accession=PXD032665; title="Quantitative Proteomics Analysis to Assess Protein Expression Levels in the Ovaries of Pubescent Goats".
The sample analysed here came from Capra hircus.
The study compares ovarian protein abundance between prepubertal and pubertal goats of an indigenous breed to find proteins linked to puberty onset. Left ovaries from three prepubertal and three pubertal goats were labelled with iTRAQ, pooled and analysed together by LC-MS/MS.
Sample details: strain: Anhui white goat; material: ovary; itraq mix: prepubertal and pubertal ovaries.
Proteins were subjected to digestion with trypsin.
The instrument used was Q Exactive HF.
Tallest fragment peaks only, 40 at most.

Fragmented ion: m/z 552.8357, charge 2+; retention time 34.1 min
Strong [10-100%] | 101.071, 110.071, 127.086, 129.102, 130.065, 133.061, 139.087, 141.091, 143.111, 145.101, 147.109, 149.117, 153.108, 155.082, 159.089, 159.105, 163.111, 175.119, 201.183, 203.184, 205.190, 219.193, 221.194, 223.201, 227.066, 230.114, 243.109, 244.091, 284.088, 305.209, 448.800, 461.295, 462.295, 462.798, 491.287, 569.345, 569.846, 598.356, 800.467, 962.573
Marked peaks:
175.119: y1
101.071: immonium Q
First choice: [iTRAQ8plex]-DQLVLGR
Match probability: 60%
Could also be: other 40%
Measured neutral mass: 1103.657 Da